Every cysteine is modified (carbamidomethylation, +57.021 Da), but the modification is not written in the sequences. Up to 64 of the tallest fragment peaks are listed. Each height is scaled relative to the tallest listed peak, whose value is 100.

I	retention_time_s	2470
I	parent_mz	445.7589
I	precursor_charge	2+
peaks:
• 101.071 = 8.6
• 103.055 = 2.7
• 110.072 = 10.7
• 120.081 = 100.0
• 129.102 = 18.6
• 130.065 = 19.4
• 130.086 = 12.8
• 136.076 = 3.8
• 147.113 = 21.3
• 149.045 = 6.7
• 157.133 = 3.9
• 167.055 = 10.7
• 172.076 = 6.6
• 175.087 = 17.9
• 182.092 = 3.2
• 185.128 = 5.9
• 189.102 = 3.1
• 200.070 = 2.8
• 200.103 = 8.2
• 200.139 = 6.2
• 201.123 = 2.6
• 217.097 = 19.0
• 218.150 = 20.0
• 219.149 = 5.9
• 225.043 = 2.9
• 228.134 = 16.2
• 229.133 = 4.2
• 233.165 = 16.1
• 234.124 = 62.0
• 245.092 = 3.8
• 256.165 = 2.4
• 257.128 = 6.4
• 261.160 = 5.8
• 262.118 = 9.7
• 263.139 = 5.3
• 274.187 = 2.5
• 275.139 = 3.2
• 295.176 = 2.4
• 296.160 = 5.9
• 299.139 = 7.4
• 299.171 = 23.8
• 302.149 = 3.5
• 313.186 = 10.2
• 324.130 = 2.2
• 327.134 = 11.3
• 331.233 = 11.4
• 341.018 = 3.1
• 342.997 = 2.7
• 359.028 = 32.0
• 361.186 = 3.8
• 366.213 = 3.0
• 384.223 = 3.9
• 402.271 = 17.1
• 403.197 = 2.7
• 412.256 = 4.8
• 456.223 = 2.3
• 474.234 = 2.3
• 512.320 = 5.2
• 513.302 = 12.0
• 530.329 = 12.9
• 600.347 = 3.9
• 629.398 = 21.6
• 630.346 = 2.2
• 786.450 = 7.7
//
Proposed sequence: NFVQALAK
Confidence: confident
Calculated monoisotopic mass: 889.5022 Da
Error: +1.2 ppm
Explained intensity: 62%
Bonds covered: 6 of 7
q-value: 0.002
Organism: Synechococcus elongatus
Neutral mass: 889.503 Da
Peak annotations: y(1) at 147.11, y(2) at 218.15, y(3) at 331.23, y(4) at 402.27, y(5) at 530.33, y(6) at 629.40, b(2) at 262.12, b(3) at 361.19, y(1)-H2O at 129.10, y(1)-NH3 at 130.09, y(2)-H2O at 200.14, y(2)-NH3 at 201.12, y(5)-NH3 at 513.30, b(2)-NH3 at 245.09, a(2) at 234.12, int. AL-CO at 157.13, int. AL at 185.13, int. QA at 200.10, int. VQ at 228.13, int. ALA at 256.17, int. VQA at 299.17, int. QAL at 313.19, int. QALA at 384.22, int. VQAL at 412.26, imm Q at 101.07, imm F at 120.08

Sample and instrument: organism=Synechococcus elongatus PCC 7942 = FACHB-805. Isolated thylakoid membranes digested in-solution with trypsin (Rapigest, ammonium bicarbonate), C18 StageTip desalting; nanoLC-MS/MS on a Q Exactive in data-dependent top-10 mode; label-free quantification in Progenesis QI. Conditions of this sample: strain: PCC 7942; material: isolated thylakoid membranes; genotype: wild type; medium: BG11; treatment: growth light (40 µmol photons m-2 s-1); time: 14 days. Digested with trypsin. Spectra from Q Exactive.